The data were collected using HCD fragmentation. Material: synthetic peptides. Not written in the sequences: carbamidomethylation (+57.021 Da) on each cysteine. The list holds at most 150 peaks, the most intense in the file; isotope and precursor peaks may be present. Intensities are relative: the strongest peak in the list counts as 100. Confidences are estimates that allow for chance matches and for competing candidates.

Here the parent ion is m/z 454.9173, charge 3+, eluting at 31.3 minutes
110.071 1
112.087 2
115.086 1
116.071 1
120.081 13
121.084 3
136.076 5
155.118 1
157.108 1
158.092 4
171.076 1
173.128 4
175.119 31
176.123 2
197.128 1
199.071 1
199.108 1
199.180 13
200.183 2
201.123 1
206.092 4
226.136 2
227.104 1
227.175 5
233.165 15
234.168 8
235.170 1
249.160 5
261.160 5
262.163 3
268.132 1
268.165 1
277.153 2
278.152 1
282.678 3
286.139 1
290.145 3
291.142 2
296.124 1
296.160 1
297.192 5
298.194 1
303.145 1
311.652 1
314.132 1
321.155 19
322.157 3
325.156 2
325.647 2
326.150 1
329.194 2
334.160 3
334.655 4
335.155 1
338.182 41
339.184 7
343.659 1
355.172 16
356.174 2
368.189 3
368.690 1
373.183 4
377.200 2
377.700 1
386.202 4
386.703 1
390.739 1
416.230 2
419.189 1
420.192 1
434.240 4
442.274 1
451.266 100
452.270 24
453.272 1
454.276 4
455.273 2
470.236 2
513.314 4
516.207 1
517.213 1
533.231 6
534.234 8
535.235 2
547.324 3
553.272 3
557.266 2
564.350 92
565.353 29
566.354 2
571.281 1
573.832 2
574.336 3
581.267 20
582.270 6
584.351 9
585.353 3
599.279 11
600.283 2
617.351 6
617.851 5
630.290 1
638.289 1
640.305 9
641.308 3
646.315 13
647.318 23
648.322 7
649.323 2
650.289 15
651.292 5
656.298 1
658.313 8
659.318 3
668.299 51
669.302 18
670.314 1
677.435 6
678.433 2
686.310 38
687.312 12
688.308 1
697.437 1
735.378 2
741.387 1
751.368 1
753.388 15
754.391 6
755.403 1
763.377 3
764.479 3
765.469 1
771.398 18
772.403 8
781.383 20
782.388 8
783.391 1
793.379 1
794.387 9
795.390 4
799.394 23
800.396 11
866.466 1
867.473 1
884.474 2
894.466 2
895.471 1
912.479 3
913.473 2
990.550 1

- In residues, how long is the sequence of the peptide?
  Number of residues: 11.

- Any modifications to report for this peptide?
  No modification to report.

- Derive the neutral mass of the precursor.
  From (m/z − 1.00728) × 3 we get 1361.730 Da.

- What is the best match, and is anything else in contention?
  ESRPESIIIYR
Certainty: 99%
Could also be: -

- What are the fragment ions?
  - y1, 175.119
- y2, 338.182
- y3, 451.266
- y3 2+, 226.136
- y4, 564.350
- y4 2+, 282.678
- y5, 677.435
- y9 2+, 573.832
- y10 2+, 617.351
- b3, 373.183
- b4, 470.236
- b5, 599.279
- b6, 686.310
- b6 2+, 343.659
- b7, 799.394
- b8, 912.479
- y1-H2O, 157.108
- y1-NH3, 158.092
- y2-NH3, 321.155
- y3-NH3, 434.240
- y4-NH3, 547.324
- b2-H2O, 199.071
- b3-H2O, 355.172
- b5-H2O, 581.267
- b6-H2O, 668.299
- b6-H2O 2+, 334.655
- b7-H2O, 781.383
- b8-H2O, 894.466
- a5, 571.281
- a6, 658.313
- a7, 771.398
- int(SI-CO), 173.128
- int(PE-CO), 199.108
- int(II-CO), 199.180
- int(SI), 201.123
- int(PE), 227.104
- int(II), 227.175
- int(IY-CO), 249.160
- int(IY), 277.153
- int(PES-H2O), 296.124
- int(PES), 314.132
- Imm-R-NH3, 112.087
- Imm-Y, 136.076
- y1 M+1, 176.123
- int(II-CO) M+1, 200.183
- y2-NH3 M+1, 322.157
- b6-H2O 2+ M+1, 335.155
- y2 M+1, 339.184
- b3-H2O M+1, 356.174
- y3 M+1, 452.270
- y3 M+2, 453.272
- y4 M+1, 565.353
- y4 M+2, 566.354
- y9 2+ M+1, 574.336
- b5-H2O M+1, 582.270
- b5 M+1, 600.283
- y10 2+ M+1, 617.851
- a6 M+1, 659.318
- b6-H2O M+1, 669.302
- y5 M+1, 678.433
- b6 M+1, 687.312
- a7 M+1, 772.403
- b7-H2O M+1, 782.388
- b7-H2O M+2, 783.391
- b7 M+1, 800.396
- b8-H2O M+1, 895.471

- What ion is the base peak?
  m/z 451.266 = y3; the last 3 residues (IYR), charge 1+.

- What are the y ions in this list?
  y1, y2, y3, y4, y5, y9 and y10.

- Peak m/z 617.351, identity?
  The signal at m/z 617.351 is annotated y10 2+: the last 10 residues (SRPESIIIYR), charge 2+.